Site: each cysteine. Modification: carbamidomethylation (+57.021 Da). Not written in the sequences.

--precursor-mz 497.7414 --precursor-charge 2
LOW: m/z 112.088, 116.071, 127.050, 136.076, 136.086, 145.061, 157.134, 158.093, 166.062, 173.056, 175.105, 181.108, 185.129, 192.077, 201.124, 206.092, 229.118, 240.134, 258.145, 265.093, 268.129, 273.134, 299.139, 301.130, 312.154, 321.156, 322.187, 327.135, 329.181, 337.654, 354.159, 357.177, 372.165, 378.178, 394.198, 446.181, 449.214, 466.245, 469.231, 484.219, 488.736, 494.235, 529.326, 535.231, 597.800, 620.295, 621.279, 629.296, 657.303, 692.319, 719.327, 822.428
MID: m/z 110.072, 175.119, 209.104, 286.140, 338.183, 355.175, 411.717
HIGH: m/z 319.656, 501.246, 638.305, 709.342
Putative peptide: GDIAHYYR
Chance of being right: 0.99
Could also be: none in contention
PTMs: none
Precursor error: +1.4 ppm
Share of listed intensity explained: 93%
Protein: Oxidative stress-induced growth inhibitor 1 (OSGIN1, Q9UJX0)
Organism: Homo sapiens
Precursor neutral mass: 993.468 Da
Residues whose order the peaks leave open: none
Peak annotations:
175.119 y1
338.183 y2
501.246 y3
638.305 y4
319.656 y4 2+
709.342 y5
355.175 y5 2+
822.428 y6
411.717 y6 2+
469.231 y7 2+
173.056 b2
286.140 b3
357.177 b4
494.235 b5
657.303 b6
158.093 y1-NH3
321.156 y2-NH3
484.219 y3-NH3
620.295 y4-H2O
621.279 y4-NH3
692.319 y5-NH3
268.129 b3-H2O
145.061 a2
258.145 a3
329.181 a4
466.245 a5
488.736 prec-H2O 2+
157.134 internal-IA-CO
181.108 internal-AH-CO
185.129 internal-IA
201.124 internal-DI-CO
209.104 internal-AH
229.118 internal-DI
273.134 internal-HY-CO
299.139 internal-YY-CO
301.130 internal-HY
322.187 internal-IAH
327.135 internal-YY
372.165 internal-AHY
535.231 internal-AHYY
110.072 imm(H)
112.088 imm(R-NH3)
136.076 imm(Y)

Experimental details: Sampled organism(s): Homo sapiens. Fragmentation technique: HCD.